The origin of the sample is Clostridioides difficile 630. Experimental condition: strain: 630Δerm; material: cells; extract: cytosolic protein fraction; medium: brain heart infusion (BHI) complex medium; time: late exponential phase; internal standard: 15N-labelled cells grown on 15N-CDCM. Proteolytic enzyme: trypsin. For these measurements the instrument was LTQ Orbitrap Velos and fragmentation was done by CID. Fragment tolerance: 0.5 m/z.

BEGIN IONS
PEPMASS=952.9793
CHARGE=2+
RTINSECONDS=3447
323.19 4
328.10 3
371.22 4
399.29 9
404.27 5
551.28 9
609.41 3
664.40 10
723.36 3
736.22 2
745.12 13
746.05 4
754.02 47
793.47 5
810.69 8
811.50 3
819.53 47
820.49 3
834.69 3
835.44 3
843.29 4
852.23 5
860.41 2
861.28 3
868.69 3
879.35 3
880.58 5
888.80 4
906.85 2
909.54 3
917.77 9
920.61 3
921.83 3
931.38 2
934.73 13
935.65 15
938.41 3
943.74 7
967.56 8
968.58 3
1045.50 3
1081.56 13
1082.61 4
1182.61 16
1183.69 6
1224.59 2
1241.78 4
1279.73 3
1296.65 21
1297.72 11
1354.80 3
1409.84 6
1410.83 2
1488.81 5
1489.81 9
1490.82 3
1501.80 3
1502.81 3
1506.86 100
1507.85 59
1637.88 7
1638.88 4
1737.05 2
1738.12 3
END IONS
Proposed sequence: APVMPINTNSSELFTQR
Confidence: 0.99
Formula: C82H133N23O27S
Calculated mass: 1903.9462 Da
Error: -1.1 ppm
Cleavages seen: 14 of 16
Species: Clostridioides difficile
Matched peaks: a4 at 371.22, b4 at 399.29, y3 at 404.27, y4 at 551.28, b6 at 609.41, y5 at 664.40, b7 at 723.36, y13-H2O++ at 745.12, y13++ at 754.02, y6 at 793.47, y14++ at 819.53, y7 at 880.58, y16++ at 917.77, b9-H2O at 920.61, b9 at 938.41, y8 at 967.56, y8 iso1 at 968.58, y9 at 1081.56, y9 iso1 at 1082.61, y10 at 1182.61, y10 iso1 at 1183.69, b12-NH3 at 1224.59, b12 at 1241.78, y11-NH3 at 1279.73, y11 at 1296.65, y11 iso1 at 1297.72, b13 at 1354.80, y12 at 1409.84, y12 iso1 at 1410.83, y13-H2O at 1488.81, y13-NH3 at 1489.81, y13-NH3 iso1 at 1490.82, b14 at 1501.80, b14 iso1 at 1502.81, y13 at 1506.86, y13 iso1 at 1507.85, y14 at 1637.88, y14 iso1 at 1638.88, y15 at 1737.05, y15 iso1 at 1738.12